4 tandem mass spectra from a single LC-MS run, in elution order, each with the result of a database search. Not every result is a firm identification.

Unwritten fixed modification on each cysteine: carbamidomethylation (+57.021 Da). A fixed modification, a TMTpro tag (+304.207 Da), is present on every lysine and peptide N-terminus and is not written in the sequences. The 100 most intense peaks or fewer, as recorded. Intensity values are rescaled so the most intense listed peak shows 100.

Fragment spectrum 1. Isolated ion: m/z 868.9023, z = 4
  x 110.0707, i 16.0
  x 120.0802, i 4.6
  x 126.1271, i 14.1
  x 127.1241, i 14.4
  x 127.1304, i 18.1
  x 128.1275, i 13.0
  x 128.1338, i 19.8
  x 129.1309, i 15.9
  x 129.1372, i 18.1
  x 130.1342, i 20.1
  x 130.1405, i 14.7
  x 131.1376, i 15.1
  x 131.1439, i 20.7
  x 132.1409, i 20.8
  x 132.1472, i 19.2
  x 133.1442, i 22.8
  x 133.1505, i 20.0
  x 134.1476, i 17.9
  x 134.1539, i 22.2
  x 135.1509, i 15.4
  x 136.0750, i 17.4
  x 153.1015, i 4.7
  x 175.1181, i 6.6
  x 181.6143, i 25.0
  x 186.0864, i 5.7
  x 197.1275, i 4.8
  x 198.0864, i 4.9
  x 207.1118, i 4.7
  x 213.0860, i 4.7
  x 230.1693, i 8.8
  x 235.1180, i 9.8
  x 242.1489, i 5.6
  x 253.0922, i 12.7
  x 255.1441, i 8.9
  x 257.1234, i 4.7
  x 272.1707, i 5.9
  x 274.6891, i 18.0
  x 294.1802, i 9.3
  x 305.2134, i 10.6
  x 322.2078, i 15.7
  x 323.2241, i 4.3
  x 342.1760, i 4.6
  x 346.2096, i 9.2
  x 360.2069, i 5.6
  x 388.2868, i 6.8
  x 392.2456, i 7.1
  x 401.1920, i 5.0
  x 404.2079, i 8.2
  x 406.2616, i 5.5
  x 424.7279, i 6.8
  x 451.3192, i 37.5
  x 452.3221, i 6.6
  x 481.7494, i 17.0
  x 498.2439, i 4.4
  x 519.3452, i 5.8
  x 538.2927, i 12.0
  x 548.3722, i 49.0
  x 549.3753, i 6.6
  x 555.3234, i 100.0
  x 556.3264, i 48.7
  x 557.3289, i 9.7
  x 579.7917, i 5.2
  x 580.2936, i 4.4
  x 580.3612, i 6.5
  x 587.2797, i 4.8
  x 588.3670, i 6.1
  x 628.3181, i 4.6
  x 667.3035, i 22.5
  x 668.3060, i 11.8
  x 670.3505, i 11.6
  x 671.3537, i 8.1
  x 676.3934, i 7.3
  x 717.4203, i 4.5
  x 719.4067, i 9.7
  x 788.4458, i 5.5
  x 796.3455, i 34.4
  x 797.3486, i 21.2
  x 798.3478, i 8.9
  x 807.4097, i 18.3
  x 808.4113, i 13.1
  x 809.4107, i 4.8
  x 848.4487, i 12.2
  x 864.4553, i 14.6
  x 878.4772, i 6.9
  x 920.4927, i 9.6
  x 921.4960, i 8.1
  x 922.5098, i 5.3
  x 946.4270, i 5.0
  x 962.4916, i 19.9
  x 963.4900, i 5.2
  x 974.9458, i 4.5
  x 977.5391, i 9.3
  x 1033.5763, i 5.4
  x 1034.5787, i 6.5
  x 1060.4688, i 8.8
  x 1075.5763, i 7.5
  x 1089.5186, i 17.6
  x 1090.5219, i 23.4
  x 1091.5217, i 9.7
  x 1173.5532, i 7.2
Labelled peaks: 110.0707 H immonium, 126.1271 tag reporter, 127.1241 tag reporter, 127.1304 tag reporter, 128.1275 tag reporter, 128.1338 tag reporter, 129.1309 tag reporter, 129.1372 tag reporter, 130.1342 tag reporter, 130.1405 tag reporter, 131.1376 tag reporter, 131.1439 tag reporter, 132.1409 tag reporter, 132.1472 tag reporter, 133.1442 tag reporter, 133.1505 tag reporter, 134.1476 tag reporter, 134.1539 tag reporter, 135.1509 tag reporter, 175.1181 y(1), 255.1441 y(2)-NH3, 272.1707 y(2), 305.2134 cleaved tag, 342.1760 y(3)-NH3, 392.2456 b(1), 404.2079 y(7)^2, 538.2927 y(5)-NH3, 555.3234 y(5), 556.3264 y(5) isotope, 557.3289 y(5) 2nd isotope, 667.3035 b(3), 668.3060 b(3) isotope, 670.3505 y(6), 671.3537 y(6) isotope, 796.3455 b(4), 797.3486 b(4) isotope, 798.3478 b(4) 2nd isotope, 807.4097 y(7), 808.4113 y(7) isotope, 809.4107 y(7) 2nd isotope, 920.4927 y(8), 921.4960 y(8) isotope, 1033.5763 y(9), 1034.5787 y(9) isotope, 1089.5186 b(7)-H3PO4, 1090.5219 b(7)-H3PO4 isotope, 1091.5217 b(7)-H3PO4 2nd isotope
Proposed sequence: SCDEPLT(ph)PPPHS(ph)PTSMLQLIHDPVSPR (65%) or SCDEPLT(ph)PPPHSPTS(ph)MLQLIHDPVSPR (10%) or SCDEPLTPPPHS(ph)PTS(ph)MLQLIHDPVSPR (10%)
Same sequence; the site is what is uncertain.
Measured neutral mass: 3471.580 Da

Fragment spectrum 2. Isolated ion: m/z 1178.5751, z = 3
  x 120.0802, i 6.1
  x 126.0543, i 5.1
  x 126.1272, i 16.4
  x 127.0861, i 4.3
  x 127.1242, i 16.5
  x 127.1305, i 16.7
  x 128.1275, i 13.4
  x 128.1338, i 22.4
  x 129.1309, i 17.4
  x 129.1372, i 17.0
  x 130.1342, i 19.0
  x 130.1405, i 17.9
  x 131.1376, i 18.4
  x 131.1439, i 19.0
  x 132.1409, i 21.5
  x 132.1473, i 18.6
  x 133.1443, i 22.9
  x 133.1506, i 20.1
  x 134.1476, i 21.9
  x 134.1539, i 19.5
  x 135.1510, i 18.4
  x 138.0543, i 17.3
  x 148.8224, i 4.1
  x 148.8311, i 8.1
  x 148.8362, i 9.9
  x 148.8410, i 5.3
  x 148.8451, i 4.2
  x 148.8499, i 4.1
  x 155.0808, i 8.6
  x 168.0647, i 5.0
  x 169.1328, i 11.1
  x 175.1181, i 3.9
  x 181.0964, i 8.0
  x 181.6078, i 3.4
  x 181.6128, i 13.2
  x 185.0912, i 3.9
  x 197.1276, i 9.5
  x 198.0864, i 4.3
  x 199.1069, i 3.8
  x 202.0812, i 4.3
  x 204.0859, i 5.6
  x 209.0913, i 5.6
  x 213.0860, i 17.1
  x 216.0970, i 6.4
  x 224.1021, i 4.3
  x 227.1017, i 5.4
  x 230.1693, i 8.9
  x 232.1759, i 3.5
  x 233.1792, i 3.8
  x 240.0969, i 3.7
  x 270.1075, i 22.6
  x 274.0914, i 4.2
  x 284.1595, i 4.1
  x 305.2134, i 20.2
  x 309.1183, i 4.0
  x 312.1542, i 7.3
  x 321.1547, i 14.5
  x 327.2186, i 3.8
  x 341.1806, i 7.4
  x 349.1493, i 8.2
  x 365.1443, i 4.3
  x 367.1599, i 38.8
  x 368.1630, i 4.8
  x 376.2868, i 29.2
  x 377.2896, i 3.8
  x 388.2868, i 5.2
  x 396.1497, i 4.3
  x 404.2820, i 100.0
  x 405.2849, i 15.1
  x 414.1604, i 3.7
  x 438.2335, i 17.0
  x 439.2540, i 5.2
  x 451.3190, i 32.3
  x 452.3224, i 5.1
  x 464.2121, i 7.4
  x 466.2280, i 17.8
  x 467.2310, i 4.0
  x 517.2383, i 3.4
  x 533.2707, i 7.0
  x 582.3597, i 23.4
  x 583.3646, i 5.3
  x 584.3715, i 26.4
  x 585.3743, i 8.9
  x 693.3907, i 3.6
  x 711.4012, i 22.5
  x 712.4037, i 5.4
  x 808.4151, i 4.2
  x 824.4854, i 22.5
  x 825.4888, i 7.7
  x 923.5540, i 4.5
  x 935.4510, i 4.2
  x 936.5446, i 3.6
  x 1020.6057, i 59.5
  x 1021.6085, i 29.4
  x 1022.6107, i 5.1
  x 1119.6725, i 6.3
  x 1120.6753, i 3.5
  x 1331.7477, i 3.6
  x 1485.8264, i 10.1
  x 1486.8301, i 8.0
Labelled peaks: 126.1272 tag reporter, 127.0861 PG-CO internal, 127.1242 tag reporter, 127.1305 tag reporter, 128.1275 tag reporter, 128.1338 tag reporter, 129.1309 tag reporter, 129.1372 tag reporter, 130.1342 tag reporter, 130.1405 tag reporter, 131.1376 tag reporter, 131.1439 tag reporter, 132.1409 tag reporter, 132.1473 tag reporter, 133.1443 tag reporter, 133.1506 tag reporter, 134.1476 tag reporter, 134.1539 tag reporter, 135.1510 tag reporter, 155.0808 PG internal, 169.1328 VP-CO internal, 185.0912 PD-CO internal, 197.1276 VP internal, 198.0864 TN-H2O internal, 202.0812 NS internal, 213.0860 PD internal, 216.0970 TN internal, 270.1075 GPD internal, 305.2134 cleaved tag, 312.1542 PDV internal, 367.1599 PGPD internal, 368.1630 PGPD internal isotope, 376.2868 a(1), 377.2896 a(1) isotope, 404.2820 b(1), 405.2849 b(1) isotope, 439.2540 PVLE internal, 451.3190 y(1), 452.3224 y(1) isotope, 466.2280 PGPDV internal, 467.2310 PGPDV internal isotope, 582.3597 y(2), 583.3646 y(2) isotope, 584.3715 b(3)-H3PO4, 585.3743 b(3)-H3PO4 isotope, 693.3907 y(3)-H2O, 711.4012 y(3), 712.4037 y(3) isotope, 824.4854 y(4), 825.4888 y(4) isotope, 923.5540 y(5), 935.4510 b(6)-H3PO4, 1020.6057 y(6), 1021.6085 y(6) isotope, 1022.6107 y(6) 2nd isotope, 1119.6725 y(7), 1120.6753 y(7) isotope, 1331.7477 y(9), 1485.8264 y(11), 1486.8301 y(11) isotope
Proposed sequence: VPT(ph)PS(ph)SVASAETNSQQPGPDVPVLEMK (40%) or VPT(ph)PSS(ph)VASAETNSQQPGPDVPVLEMK (35%) or VPT(ph)PSSVASAETNS(ph)QQPGPDVPVLEMK (10%) or VPT(ph)PSSVAS(ph)AETNSQQPGPDVPVLEMK (5%)
Same sequence; the site is what is uncertain.
Measured neutral mass: 3532.703 Da

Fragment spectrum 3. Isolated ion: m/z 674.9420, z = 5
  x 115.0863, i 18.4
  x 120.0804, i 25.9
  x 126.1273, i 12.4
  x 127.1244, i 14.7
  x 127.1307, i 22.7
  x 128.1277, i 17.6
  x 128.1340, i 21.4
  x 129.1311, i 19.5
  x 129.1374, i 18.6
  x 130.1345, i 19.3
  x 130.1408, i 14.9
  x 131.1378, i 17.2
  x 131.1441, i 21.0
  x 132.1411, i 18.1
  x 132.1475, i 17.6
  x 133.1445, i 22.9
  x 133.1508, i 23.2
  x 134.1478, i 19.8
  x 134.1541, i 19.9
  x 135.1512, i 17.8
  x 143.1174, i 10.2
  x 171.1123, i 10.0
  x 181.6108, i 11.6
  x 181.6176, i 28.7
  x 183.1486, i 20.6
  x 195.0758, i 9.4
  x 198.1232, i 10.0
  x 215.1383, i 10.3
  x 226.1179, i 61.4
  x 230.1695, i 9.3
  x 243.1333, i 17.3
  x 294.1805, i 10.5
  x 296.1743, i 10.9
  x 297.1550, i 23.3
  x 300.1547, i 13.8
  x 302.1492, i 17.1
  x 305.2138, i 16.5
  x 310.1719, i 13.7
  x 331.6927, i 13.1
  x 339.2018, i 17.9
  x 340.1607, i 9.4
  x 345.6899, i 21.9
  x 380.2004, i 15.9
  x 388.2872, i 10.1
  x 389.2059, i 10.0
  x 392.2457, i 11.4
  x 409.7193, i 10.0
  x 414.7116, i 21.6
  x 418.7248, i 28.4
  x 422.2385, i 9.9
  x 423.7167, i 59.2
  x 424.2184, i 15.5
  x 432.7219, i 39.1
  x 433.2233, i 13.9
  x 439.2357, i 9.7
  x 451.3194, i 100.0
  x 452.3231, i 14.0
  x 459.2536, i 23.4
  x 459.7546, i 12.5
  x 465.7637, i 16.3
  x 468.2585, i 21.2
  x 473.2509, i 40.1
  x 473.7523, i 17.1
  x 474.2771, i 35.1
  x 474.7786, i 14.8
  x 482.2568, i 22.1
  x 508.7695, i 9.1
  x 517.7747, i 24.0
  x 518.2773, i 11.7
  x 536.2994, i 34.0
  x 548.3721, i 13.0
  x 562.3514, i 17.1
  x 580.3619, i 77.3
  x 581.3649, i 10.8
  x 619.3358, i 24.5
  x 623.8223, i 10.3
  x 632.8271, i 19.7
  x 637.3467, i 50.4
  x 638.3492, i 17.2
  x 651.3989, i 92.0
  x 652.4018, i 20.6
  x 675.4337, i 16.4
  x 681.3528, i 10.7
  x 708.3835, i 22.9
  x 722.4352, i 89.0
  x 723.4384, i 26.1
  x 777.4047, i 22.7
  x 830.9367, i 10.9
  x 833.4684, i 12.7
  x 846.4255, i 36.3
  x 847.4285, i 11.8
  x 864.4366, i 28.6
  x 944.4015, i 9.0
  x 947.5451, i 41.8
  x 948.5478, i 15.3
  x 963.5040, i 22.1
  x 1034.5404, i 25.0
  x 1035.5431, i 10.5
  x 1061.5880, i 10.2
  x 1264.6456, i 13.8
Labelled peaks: 120.0804 F immonium, 126.1273 tag reporter, 127.1244 tag reporter, 127.1307 tag reporter, 128.1277 tag reporter, 128.1340 tag reporter, 129.1311 tag reporter, 129.1374 tag reporter, 130.1345 tag reporter, 130.1408 tag reporter, 131.1378 tag reporter, 131.1441 tag reporter, 132.1411 tag reporter, 132.1475 tag reporter, 133.1445 tag reporter, 133.1508 tag reporter, 134.1478 tag reporter, 134.1541 tag reporter, 135.1512 tag reporter, 143.1174 VA-CO internal, 171.1123 VA internal, 198.1232 PQ-CO internal, 215.1383 LE-CO internal, 226.1179 PQ internal, 243.1333 LE internal, 297.1550 PQA internal, 300.1547 GLE internal, 305.2138 cleaved tag, 339.2018 PLQ internal, 340.1607 NPQ internal, 392.2457 b(1), 451.3194 y(1), 452.3231 y(1) isotope, 465.7637 y(6)-NH3^2, 474.2771 y(6)^2, 474.7786 y(6)^2 isotope, 536.2994 b(3), 562.3514 y(2)-H2O, 580.3619 y(2), 581.3649 y(2) isotope, 619.3358 b(4)-H2O, 637.3467 b(4), 638.3492 PLQGLE internal, 651.3989 y(3), 652.4018 y(3) isotope, 708.3835 b(5), 722.4352 y(4), 723.4384 y(4) isotope, 777.4047 b(6)-H3PO4, 833.4684 y(5)-NH3, 864.4366 b(7)-H3PO4, 944.4015 b(7)-H2O, 947.5451 y(6), 948.5478 y(6) isotope, 963.5040 b(8)-H3PO4, 1034.5404 b(9)-H3PO4, 1035.5431 b(9)-H3PO4 isotope, 1061.5880 y(7)
Proposed sequence: SSGTAS(ph)SVAFT(ph)PLQGLEIVNPQAAEK (95%)
Modifications: phosphorylation on S6 and phosphorylation on T11 | Error: -0.6 ppm | Bonds covered: 10 of 25 | Measured neutral mass: 3369.674 Da

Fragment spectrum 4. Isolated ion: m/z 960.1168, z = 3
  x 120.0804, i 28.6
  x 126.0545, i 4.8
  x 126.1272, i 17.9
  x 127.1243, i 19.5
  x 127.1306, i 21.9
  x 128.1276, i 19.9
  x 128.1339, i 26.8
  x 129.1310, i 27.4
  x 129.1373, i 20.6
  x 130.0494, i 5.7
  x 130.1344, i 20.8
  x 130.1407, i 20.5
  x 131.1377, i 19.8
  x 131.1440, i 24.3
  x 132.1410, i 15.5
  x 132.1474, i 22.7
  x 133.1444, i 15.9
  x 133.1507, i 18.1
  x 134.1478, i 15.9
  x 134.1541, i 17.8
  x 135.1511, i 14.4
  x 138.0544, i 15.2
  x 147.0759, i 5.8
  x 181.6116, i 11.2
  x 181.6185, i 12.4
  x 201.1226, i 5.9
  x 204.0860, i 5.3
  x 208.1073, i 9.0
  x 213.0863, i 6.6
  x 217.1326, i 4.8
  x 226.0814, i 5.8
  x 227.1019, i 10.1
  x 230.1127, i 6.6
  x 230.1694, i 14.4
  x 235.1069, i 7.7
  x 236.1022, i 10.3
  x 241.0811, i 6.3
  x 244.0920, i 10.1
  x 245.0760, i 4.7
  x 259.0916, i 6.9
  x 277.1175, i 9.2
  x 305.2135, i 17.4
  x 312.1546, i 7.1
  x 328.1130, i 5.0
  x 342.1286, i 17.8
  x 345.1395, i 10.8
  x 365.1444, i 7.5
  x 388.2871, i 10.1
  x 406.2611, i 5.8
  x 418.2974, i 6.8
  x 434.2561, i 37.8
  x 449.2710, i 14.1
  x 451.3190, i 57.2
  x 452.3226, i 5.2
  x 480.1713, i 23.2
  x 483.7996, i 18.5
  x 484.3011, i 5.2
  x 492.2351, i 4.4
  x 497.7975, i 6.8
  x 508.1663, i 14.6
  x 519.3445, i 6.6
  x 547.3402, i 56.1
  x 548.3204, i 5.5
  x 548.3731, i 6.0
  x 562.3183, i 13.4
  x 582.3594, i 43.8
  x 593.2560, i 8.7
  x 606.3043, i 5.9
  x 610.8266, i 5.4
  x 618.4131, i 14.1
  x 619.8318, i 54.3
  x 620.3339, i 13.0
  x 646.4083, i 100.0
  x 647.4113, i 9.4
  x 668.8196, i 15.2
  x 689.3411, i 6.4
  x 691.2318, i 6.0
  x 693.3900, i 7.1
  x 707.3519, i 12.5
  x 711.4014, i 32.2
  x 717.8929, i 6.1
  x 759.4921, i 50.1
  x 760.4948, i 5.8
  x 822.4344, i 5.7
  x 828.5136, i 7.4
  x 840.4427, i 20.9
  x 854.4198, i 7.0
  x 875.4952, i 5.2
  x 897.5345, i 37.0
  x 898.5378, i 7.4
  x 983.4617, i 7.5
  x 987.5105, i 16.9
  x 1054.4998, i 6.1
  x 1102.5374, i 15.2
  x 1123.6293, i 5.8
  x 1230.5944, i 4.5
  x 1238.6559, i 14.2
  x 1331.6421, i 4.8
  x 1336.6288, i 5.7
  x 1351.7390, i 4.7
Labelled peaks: 120.0804 F immonium, 126.1272 tag reporter, 127.1243 tag reporter, 127.1306 tag reporter, 128.1276 tag reporter, 128.1339 tag reporter, 129.1310 tag reporter, 129.1373 tag reporter, 130.1344 tag reporter, 130.1407 tag reporter, 131.1377 tag reporter, 131.1440 tag reporter, 132.1410 tag reporter, 132.1474 tag reporter, 133.1444 tag reporter, 133.1507 tag reporter, 134.1478 tag reporter, 134.1541 tag reporter, 135.1511 tag reporter, 227.1019 PE internal, 230.1127 TQ internal, 241.0811 EE-H2O internal, 244.0920 QD internal, 245.0760 ED internal, 259.0916 EE internal, 277.1175 FE internal, 305.2135 cleaved tag, 342.1286 PED internal, 345.1395 TQD internal, 406.2611 a(1), 434.2561 b(1), 451.3190 y(1), 452.3226 y(1) isotope, 519.3445 a(2), 547.3402 b(2), 582.3594 y(2), 618.4131 a(3), 646.4083 b(3), 647.4113 b(3) isotope, 693.3900 y(3)-H2O, 711.4014 y(3), 759.4921 b(4), 760.4948 b(4) isotope, 822.4344 y(4)-H2O, 828.5136 b(5)-H3PO4, 840.4427 y(4), 987.5105 y(5), 1102.5374 y(6), 1230.5944 y(7), 1331.6421 y(8), 1336.6288 b(9)-H3PO4
Proposed sequence: ELVLS(ph)S(ph)PEDLTQDFEEMK (99%)
Modifications: phosphorylation on S5 and phosphorylation on S6 | Error: -0.3 ppm | Bonds covered: 12 of 17 | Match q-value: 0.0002 | Measured neutral mass: 2877.329 Da

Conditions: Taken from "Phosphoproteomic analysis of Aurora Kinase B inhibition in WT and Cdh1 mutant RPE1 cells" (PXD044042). organism=Homo sapiens. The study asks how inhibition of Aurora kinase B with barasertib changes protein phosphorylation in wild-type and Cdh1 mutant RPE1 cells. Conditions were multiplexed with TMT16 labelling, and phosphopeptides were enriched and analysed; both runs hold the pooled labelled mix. Experimental condition: strain: RPE1; material: cells; tmt mix: wild type and Cdh1 mutant, barasertib and untreated. Proteins were proteolysed with trypsin. Peptides were fragmented with HCD and the spectra were recorded on Orbitrap Eclipse.